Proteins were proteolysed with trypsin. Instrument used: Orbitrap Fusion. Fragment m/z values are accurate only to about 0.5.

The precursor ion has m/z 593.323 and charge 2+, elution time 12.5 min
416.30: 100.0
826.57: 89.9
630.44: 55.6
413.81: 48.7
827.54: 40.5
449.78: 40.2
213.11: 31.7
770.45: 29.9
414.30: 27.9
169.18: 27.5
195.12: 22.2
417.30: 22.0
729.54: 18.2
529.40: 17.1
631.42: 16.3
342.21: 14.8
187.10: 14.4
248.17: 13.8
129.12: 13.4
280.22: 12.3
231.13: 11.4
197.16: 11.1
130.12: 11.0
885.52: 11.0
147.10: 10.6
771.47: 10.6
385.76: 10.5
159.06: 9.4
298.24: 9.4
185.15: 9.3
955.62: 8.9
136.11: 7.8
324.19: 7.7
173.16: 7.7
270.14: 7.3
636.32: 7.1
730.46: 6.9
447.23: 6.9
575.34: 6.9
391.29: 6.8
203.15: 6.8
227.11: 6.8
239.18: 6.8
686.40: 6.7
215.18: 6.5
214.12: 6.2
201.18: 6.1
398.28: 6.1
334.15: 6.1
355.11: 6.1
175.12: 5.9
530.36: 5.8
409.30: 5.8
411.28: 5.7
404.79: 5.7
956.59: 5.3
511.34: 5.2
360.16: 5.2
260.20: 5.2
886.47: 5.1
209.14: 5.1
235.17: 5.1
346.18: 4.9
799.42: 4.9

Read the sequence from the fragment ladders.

The precursor's neutral mass is 1184.631 Da, given m/z 593.323 and charge 2+.

We read the y series from the C-terminus, starting from water plus a proton (19.018):
y1 147.10: +128.08 = K/Q
y2 248.17: +101.07 = T
y4 416.30: +168.13 = a mass that would fit A + P
y5 529.40: +113.10 = L/I
y6 630.44: +101.04 = T
y7 729.54: +99.10 = V
y8 826.57: +97.03 = P
y9 955.62: +129.05 = E
What is left from the last y ion to MH+: 230.02 = a mass that would fit D + D, or E + T, or M + V

b ions in order from the N-terminus, measured from a proton (1.007):
b2 231.13: +230.12 = a mass that would fit D + D, or E + T, or M + V
b3 360.16: +129.03 = E
b? 770.45: +410.29 = a stretch that the mass alone does not identify

Combined: [gap 230.12]EPVTL[gap 168.13]T(K/Q). These steps give only the mass of each gap. Any L could be I.

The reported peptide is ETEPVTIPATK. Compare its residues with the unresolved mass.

ET weighs 230.090, for the gap of 230.12.
PA weighs 168.090, for the gap of 168.13.
The peptide's calculated mass is 1184.629 Da.

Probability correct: 99%
Peak labels: {"129.12": "y1-H2O", "147.10": "y1", "203.15": "a2", "213.11": "b2-H2O", "231.13": "b2", "248.17": "y2", "342.21": "b3-H2O", "360.16": "b3", "398.28": "y4-H2O", "413.81": "y8++", "416.30": "y4", "417.30": "y4 isotope", "511.34": "y5-H2O", "529.40": "y5", "530.36": "y5 isotope", "630.44": "y6", "631.42": "y6 isotope", "729.54": "y7", "730.46": "y7 isotope", "770.45": "b7", "771.47": "b7 isotope", "826.57": "y8", "827.54": "y8 isotope", "955.62": "y9", "956.59": "y9 isotope"}